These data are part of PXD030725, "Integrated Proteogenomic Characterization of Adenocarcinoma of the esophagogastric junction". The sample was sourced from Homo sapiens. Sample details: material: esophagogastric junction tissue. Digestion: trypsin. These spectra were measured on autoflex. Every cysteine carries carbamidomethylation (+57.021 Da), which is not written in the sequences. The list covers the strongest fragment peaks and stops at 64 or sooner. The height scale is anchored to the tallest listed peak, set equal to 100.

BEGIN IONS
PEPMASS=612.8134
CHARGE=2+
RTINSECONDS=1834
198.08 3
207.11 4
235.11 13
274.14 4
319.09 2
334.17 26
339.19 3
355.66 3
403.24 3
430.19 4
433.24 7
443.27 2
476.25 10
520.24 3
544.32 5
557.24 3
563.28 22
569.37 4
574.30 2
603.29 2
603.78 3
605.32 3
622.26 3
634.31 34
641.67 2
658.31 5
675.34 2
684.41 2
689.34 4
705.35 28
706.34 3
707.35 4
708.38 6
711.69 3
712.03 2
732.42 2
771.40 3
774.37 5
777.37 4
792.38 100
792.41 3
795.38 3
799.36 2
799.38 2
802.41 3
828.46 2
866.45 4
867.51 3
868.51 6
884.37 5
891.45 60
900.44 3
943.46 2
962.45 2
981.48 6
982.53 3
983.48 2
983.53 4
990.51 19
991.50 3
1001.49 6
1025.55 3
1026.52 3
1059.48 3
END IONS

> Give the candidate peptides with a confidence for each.
SFVVSAASATER (very high)

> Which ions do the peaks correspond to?
476.25 [y4], 563.28 [y5], 634.31 [y6], 705.35 [y7], 792.38 [y8], 891.45 [y9], 990.51 [y10], 235.11 [b2], 334.17 [b3], 433.24 [b4], 774.37 [y8-18], 802.41 [b9-18], 207.11 [a2]

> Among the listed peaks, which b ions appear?
b2, b3 and b4.